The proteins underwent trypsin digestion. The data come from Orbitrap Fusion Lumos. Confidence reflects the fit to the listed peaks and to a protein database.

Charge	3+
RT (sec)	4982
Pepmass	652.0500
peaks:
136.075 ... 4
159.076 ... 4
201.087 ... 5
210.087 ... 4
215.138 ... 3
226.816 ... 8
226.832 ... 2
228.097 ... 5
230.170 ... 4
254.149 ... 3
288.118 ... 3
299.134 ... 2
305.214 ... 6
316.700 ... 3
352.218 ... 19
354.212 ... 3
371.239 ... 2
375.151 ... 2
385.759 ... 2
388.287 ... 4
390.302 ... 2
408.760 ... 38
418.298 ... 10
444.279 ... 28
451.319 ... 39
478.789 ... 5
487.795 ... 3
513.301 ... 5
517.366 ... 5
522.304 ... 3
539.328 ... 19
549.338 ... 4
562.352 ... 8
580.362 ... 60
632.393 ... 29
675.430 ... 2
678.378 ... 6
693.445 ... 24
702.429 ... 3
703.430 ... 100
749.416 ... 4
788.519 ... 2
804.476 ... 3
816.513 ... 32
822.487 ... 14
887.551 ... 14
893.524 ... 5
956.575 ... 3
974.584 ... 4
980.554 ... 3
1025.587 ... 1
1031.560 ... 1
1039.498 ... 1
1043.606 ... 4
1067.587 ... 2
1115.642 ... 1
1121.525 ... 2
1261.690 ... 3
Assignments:
mz,ion
159.076,int. AS
201.087,int. AE
288.118,int. SAE
305.214,cleaved tag
375.151,int. SSAE
390.302,a1
418.298,b1
451.319,y1
517.366,b2
562.352,y2-H2O
580.362,y2
632.393,b3
675.430,y3-H2O
693.445,y3
703.430,b4
788.519,a5
804.476,y4-H2O
816.513,b5
822.487,y4
887.551,b6
893.524,y5
956.575,b7-H2O
974.584,b7
980.554,y6
1043.606,b8-H2O
1067.587,y7
1261.690,b10
Possible sequences:
1. (+304.21)-LVDALASSAEIEK(+304.21): almost certain
Share of listed intensity explained: 67%; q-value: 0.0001